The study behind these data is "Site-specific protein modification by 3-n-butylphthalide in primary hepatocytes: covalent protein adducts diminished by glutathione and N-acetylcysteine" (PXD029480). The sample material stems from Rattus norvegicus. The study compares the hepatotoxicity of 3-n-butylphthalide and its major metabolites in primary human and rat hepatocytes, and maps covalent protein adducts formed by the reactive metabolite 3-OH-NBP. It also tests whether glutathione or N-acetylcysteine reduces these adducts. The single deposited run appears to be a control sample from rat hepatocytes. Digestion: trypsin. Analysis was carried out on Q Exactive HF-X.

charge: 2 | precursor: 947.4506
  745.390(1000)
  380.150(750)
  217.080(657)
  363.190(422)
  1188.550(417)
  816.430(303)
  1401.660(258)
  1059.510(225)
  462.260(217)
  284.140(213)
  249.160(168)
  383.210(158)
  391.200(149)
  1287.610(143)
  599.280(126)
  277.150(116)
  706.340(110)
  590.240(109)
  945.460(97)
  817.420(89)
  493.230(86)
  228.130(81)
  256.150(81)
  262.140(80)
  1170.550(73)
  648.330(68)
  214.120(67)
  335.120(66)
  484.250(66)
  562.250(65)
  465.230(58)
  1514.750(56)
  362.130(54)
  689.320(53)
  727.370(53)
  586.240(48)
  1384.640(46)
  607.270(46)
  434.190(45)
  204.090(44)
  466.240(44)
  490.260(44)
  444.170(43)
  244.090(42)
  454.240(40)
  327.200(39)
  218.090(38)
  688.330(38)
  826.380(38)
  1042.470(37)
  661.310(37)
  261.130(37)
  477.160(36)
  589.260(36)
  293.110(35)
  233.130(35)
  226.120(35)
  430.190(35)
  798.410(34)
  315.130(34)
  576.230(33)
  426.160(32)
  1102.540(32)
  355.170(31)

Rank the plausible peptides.
SEYINVENEAPWVTDK, near certain, 99%

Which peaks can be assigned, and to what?
mz,ion
745.39,y6
380.15,b3
217.08,b2
363.19,y3
1188.55,y10
816.43,y7
1401.66,y12
1059.51,y9
462.26,y4
284.14,internal PW
383.21,internal PWV
391.20,internal YIN
1287.61,y11
599.28,internal PWVTD
706.34,b6
590.24,b5-NH3
945.46,y8
493.23,b4
262.14,y2
1170.55,y10-H2O
648.33,y5
214.12,internal NV
1514.75,y13
362.13,b3-H2O
689.32,b6-NH3
727.37,y6-H2O
1384.64,y12-NH3
607.27,b5
444.17,internal ENEA
327.20,internal INV
688.33,b6-H2O
1042.47,y9-NH3
589.26,b5-H2O
798.41,y7-H2O
315.13,internal NEA

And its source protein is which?
ATP-binding cassette sub-family C member 2 (Abcc2, Q63120), residues 1269 to 1284; the same sequence is also encoded elsewhere (other genes: 1).